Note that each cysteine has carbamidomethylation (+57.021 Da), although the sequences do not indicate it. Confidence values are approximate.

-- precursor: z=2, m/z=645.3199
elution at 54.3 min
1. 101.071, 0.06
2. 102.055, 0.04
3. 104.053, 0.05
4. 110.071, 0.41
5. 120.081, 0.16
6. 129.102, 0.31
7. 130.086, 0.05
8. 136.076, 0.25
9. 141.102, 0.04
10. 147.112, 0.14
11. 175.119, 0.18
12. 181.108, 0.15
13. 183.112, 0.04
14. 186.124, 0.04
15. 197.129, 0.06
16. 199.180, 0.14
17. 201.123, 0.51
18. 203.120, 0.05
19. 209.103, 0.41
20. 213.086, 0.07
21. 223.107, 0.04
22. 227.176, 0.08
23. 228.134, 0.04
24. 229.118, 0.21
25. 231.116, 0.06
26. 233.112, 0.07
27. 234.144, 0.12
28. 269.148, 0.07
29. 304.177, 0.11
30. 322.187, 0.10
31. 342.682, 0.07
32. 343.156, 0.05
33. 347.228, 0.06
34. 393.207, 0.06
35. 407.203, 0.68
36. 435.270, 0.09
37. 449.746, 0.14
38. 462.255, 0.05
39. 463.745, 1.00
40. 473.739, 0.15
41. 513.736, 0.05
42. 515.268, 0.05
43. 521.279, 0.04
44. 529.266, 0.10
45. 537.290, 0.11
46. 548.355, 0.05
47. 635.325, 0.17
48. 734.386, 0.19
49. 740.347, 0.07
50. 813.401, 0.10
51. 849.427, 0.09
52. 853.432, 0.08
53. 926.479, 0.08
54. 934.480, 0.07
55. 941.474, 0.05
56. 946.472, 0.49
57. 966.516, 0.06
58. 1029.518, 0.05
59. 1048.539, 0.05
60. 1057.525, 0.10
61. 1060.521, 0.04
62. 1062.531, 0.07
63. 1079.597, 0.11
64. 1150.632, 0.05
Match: RGSVHFELMVD 0.70; DLNPDVNAFQR as its M+1 isotope 0.10
Different peptides fit this precursor.
Peak identities for the first candidate: 233.112 y2, 537.290 b5, 269.148 b5(2+), 342.682 b6(2+), 813.401 b7, 407.203 b7(2+), 926.479 b8, 463.745 b8(2+), 1057.525 b9, 529.266 b9(2+), 102.055 imm(E), 104.053 imm(M), 110.071 imm(H), 120.081 imm(F)
Probable second peptide in the scan: HALIIYDDLSK/2 at m/z 644.35, with 147.112 y1, 209.103 b2, 234.144 y2, 322.187 b3, 347.228 y3, 435.270 b4, 462.255 y4, 548.355 b5, 740.347 y6, 853.432 y7, 941.474 b8, 966.516 y8, 1079.597 y9, 1150.632 y10

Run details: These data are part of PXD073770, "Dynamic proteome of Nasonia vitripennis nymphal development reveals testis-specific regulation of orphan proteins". The origin of the sample is Nasonia vitripennis. The peptides come from proteins digested with trypsin. Data acquired on Q Exactive HF.